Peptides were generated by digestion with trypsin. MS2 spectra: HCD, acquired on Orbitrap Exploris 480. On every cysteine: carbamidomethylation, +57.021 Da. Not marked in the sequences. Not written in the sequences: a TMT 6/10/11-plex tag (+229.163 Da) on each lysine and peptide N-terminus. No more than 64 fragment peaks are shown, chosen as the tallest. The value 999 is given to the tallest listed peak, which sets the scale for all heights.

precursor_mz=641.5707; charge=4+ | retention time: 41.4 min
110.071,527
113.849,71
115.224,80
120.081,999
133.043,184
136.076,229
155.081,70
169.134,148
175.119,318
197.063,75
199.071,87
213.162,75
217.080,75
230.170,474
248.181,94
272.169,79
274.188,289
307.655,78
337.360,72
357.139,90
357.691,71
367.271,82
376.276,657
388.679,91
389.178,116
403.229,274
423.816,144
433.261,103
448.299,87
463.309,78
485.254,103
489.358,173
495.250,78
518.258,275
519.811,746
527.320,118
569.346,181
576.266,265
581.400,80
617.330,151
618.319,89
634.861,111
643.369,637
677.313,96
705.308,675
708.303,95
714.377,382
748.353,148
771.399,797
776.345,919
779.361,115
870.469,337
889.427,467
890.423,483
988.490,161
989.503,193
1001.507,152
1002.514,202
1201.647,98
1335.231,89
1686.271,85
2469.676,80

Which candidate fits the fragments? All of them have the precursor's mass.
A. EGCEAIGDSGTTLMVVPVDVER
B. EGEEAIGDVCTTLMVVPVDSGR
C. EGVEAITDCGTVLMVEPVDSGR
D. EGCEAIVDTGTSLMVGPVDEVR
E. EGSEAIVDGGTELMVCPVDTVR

D
Per candidate, the matched b and y ions number 10 for A, 1 for B, 2 for C, 15 for D and 2 for E.

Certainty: very strong, 99%
Identified fragments:
776.345 → b5
771.399 → y7
705.308 → b4
890.423 → b6+i
230.170 → whole tag
889.427 → b6
714.377 → y6
870.469 → y8
175.119 → y1
274.188 → y2
518.258 → y4
403.229 → y3
576.266 → b3
133.043 → immonium C(cam)
988.490 → b7
1001.507 → y9
617.330 → y5
748.353 → a5
677.313 → a4
357.691 → y6²⁺